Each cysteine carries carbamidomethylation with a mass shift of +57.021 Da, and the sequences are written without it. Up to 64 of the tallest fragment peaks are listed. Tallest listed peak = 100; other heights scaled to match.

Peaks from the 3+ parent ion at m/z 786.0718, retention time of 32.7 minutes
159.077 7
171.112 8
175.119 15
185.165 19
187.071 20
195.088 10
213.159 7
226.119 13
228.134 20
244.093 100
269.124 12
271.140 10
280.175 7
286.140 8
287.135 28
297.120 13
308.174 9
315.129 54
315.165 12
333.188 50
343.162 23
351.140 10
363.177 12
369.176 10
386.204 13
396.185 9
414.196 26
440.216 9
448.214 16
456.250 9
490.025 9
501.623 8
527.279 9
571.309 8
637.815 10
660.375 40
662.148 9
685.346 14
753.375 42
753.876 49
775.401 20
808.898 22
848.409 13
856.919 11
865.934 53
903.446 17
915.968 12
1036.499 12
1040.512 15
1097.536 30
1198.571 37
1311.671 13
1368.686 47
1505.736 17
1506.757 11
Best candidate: ADGAVIVPQHGITGHQDLVDSAR (0.99)
Formula: C100H162N32O34; Calculated monoisotopic mass: 2355.1931 Da; Precursor mass error: +0.2 ppm; Intensity explained: 82%; Source protein: Ammonium transporter (MMYC01_204330, A0A175W9F0); Position in protein: 456-478; Organism: Madurella mycetomatis; Measured neutral mass: 2355.194 Da; Stretches of unproven order: A1-D2, P8-Q9, L18-V19, S21-A22
Matched peaks:
175.119: y1 +R
333.188: y3 +SA
448.214: y4 +D
660.375: y6 +LV
775.401: y7 +D
903.446: y8 +Q
1040.512: y9 +H
1097.536: y10 +G
1198.571: y11 +T
1311.671: y12 +I
1368.686: y13 +G
1505.736: y14 +H
753.375: y14++
865.934: y16++ +PQ
187.071: b2 +AD
244.093: b3 +G
315.129: b4 +A
414.196: b5 +V
527.279: b6 +I
808.898: y15-NH3++
856.919: y16-H2O++
297.120: b4-H2O
396.185: b5-H2O
571.309: b12-NH3++
159.077: a2
287.135: a4
386.204: a5
171.112: internal AV
185.165: internal VI-CO
195.088: internal HG
213.159: internal VI
226.119: internal PQ
228.134: internal GAV
343.162: internal DGAV
363.177: internal PQH
753.876: y14++ isotope

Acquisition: The biological source of the sample is Madurella mycetomatis. Experimental condition: strain: MM55; material: mycelia; treatment: iron limitation; time: 7 days; medium: iron-deplete yeast nitrogen base with glucose and glutamine, pH 6.5; extract: SDS lysate, FASP tryptic digest. The protease here was trypsin. MS2 spectra: HCD, acquired on Q Exactive.